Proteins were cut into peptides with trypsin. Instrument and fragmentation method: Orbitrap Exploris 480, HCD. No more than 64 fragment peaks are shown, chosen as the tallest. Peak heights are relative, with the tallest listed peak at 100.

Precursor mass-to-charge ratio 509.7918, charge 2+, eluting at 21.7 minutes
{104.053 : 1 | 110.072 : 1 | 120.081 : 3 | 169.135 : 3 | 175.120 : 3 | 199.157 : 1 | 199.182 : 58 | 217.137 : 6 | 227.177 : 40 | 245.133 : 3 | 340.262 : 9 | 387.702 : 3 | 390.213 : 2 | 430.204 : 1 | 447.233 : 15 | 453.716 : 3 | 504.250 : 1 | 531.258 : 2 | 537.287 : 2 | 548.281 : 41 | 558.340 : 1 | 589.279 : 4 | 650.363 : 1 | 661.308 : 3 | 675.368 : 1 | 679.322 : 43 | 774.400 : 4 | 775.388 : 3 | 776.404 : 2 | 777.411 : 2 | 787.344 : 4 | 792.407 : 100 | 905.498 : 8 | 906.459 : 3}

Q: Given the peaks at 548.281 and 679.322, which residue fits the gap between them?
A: Here the gap is 131.041, a match for methionine (M) with its residue mass of 131.040.

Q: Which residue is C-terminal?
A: R, arginine.

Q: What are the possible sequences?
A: IILMTGGGTR, high

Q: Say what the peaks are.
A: 104.053 is immonium M; 175.120 is y1+; 199.182 is a2+; 217.137 is internal-LM-CO; 227.177 is b2+; 245.133 is internal-LM; 340.262 is b3+; 387.702 is y8-H2O++; 390.213 is y4+; 430.204 is y5-NH3+; 447.233 is y5+; 531.258 is y6-NH3+; 548.281 is y6+; 661.308 is y7-H2O+; 679.322 is y7+; 774.400 is y8-H2O+; 775.388 is y8-NH3+; 792.407 is y8+; 905.498 is y9+